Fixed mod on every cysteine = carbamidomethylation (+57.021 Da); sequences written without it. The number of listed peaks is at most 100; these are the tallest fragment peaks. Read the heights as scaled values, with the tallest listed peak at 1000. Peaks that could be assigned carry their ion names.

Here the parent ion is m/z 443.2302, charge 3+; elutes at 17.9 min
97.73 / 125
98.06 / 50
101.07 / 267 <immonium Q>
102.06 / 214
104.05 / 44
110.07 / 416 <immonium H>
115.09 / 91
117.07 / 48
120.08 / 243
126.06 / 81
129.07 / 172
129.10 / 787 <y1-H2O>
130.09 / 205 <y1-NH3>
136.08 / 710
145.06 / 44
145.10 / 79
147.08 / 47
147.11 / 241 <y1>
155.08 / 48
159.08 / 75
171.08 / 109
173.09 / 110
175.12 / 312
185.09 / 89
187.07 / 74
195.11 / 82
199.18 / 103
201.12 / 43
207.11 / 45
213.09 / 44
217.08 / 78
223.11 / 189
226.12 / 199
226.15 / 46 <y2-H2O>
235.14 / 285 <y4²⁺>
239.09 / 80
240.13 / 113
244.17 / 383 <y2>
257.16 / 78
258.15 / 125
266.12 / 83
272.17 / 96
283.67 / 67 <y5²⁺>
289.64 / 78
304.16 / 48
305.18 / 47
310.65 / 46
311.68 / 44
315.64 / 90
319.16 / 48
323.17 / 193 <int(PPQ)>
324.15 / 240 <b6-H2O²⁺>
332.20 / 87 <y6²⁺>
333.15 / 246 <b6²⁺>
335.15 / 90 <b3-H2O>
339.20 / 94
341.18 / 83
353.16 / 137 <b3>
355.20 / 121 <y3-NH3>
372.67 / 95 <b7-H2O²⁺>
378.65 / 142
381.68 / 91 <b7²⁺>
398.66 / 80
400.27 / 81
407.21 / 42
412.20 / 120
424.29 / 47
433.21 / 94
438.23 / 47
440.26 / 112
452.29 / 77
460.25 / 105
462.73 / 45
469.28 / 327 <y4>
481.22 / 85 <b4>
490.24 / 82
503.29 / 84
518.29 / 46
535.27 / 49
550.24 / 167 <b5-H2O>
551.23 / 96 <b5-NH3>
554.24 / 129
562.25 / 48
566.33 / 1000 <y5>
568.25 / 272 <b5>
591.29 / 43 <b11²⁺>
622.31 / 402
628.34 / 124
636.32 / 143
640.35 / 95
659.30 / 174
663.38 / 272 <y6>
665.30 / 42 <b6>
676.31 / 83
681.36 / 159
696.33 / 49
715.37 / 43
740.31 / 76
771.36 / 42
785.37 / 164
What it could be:
#1 SQHQSPPPPQPK (99%)
PTMs: none | Elemental formula: C58H90N18O18 | Calculated monoisotopic mass: 1326.6680 Da | Precursor mass error: +0.5 ppm | Share of listed intensity explained: 45% | From protein: Polyadenylate-binding protein-interacting protein 1 (Paip1, F6Y616)

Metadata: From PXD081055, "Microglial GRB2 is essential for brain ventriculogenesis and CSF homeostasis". Organism: Mus musculus. Recorded for this sample: material: whole brain; genotype: microglia-specific Grb2 knockout (Cx3cr1-Cre Grb2 fl/fl); health: hydrocephalus. The digesting enzyme was trypsin. Instrument used: Q Exactive Plus. Fragmentation used: HCD.